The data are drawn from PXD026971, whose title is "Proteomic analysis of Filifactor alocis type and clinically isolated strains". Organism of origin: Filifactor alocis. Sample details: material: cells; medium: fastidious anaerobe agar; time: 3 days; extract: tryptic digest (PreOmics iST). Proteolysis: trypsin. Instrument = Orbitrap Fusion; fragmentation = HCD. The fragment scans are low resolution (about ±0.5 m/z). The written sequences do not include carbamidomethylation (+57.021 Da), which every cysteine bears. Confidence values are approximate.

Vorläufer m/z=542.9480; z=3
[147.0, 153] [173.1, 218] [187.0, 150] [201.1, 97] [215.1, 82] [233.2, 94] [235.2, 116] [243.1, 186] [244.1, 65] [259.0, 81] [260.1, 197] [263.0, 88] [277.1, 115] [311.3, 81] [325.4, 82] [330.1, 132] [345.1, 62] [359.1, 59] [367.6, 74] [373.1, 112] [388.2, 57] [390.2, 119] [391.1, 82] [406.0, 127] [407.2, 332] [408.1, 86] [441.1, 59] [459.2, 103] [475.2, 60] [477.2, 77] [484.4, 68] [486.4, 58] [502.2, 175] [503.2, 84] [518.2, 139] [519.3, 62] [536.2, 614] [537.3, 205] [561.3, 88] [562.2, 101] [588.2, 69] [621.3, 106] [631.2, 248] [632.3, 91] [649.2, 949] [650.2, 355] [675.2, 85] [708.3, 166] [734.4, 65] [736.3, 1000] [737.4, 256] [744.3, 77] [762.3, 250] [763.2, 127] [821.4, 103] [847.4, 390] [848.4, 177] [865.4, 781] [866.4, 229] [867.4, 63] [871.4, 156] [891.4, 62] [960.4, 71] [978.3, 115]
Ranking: {"DKEEFLESIEFLK": "very high, 99%"}
Modifications: none
Elemental formula: C75H115N15O25
Intensity explained: 62%
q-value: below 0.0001
Protein match: V-type ATPase 116kDa subunit family protein (HMPREF0389_01297, D6GT59)
Protein's organism: Filifactor alocis
Order not fixed by the main ion series: D1-K2, F5-L6
Fragment ions:
ion	m/z
y1	147.0
y2	260.1
y3	407.2
y4	536.2
y6	736.3
y7	865.4
b2	244.1
b3(2+)	187.0
b4	502.2
b6	762.3
b7	891.4
b8	978.3
y2-NH3	243.1
y3-NH3	390.2
y4-H2O	518.2
b6-H2O	744.3
b11-H2O(2+)	675.2
a3	345.1
y5(2+) or b5(2+)	325.4
b5-H2O or y5-H2O	631.2
b5 or y5	649.2
y3 13C	408.1
y4 13C	537.3
y6 13C	737.4
b6 13C	763.2
y7 13C	866.4